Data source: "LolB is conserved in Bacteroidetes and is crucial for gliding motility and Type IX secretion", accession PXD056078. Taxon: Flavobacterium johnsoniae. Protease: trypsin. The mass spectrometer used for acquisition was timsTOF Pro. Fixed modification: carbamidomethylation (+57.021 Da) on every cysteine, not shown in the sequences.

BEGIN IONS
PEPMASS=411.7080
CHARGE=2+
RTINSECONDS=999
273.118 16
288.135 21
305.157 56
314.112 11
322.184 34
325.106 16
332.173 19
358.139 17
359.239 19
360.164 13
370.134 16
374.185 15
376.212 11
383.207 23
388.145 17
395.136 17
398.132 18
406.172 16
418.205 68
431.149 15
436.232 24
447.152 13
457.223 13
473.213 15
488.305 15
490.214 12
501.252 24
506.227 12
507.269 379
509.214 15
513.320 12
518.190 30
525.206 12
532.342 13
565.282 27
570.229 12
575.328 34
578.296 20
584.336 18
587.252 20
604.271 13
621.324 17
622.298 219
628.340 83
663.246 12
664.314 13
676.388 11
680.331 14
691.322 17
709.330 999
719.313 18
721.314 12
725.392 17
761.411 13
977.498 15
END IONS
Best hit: ISDANFR 0.99
Mass error: -2.1 ppm
Explained intensity: 63%
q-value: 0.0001
Protein match: MORN repeat protein (Fjoh_0610, A5FMC4)
Position in protein: 30-36
Taxon: Flavobacterium johnsoniae
Precursor neutral mass: 821.401 Da
Matched peaks: 388.145 internal-SDAN | 436.232 y3+ | 507.269 y4+ | 622.298 y5+ | 691.322 y6-H2O+ | 709.330 y6+